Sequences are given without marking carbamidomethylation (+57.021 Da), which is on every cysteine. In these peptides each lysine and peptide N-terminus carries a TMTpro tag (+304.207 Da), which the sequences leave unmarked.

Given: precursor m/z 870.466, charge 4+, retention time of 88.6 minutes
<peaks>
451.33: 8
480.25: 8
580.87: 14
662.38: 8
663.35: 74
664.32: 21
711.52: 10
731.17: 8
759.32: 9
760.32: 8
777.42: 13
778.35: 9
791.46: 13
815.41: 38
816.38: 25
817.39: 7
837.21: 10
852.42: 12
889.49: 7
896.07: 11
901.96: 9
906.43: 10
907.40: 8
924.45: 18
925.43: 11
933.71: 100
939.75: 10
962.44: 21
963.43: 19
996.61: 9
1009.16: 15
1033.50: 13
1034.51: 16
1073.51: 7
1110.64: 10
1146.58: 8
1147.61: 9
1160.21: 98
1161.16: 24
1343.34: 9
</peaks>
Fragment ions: 1160.21 -> b19++, 663.35 -> y3+, 664.32 -> y3+ isotope, 580.87 -> y8++, 791.46 -> b12++, 1110.64 -> b18++, 711.52 -> b11++, 1343.34 -> b23-H2O++, 996.61 -> b16++, 451.33 -> y1+, 889.49 -> b14++
Candidates, best first:
#1 GPDGELHANLLCPVDVLDVPEGTLPDK, high, 90%
PTMs: only the fixed ones
Explained intensity: 37%
Cleavages seen: 8 of 26
Organism: Homo sapiens
Precursor neutral mass: 3477.835 Da

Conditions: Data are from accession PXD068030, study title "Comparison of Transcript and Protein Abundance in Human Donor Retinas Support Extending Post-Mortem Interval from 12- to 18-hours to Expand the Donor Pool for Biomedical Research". The analysed material came from Homo sapiens. Recorded for this sample: material: retina (macular punch inferior to fovea); mixed in multiplex: post-mortem interval 12 h and 18 h, 7 donors; fraction: high pH fraction 25% acetonitrile. Cleavage enzyme: trypsin. Instrument and fragmentation method: Orbitrap Eclipse, CID. The fragment scans are low resolution (about ±0.5 m/z).